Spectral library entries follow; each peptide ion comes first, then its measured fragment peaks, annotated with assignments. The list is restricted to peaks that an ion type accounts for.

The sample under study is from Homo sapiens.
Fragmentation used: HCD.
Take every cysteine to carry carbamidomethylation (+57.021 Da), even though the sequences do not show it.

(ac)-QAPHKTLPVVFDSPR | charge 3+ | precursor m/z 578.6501
- 120.082/39 = imm. F
- 169.135/17 = PV-CO internal
- 175.121/14 = y1+
- 187.146/7 = TL-CO internal
- 197.130/14 = PV internal
- 215.140/12 = TL internal
- 255.148/8 = y2-NH3+
- 272.173/3 = y2+
- 296.198/7 = PVV internal
- 359.206/46 = y3+
- 449.749/3 = b8-NH3++
- 458.257/11 = b8++
- 458.752/15 = y8++
- 474.236/41 = y4+
- 557.333/4 = b10++
- 603.291/3 = y5-H2O+
- 621.304/100 = y5+
- 687.359/7 = b6-H2O+
- 705.360/9 = b6+
- 720.373/68 = y6+
- 800.439/6 = b7-H2O+
- 802.426/3 = y7-NH3+
- 818.446/15 = b7+
- 819.441/19 = y7+
- 899.477/17 = y8-NH3+
- 916.497/48 = y8+
- 996.564/2 = b9-H2O+
- 1014.571/12 = b9+
- 1029.584/7 = y9+
- 1130.626/3 = y10+
P(correct): 90%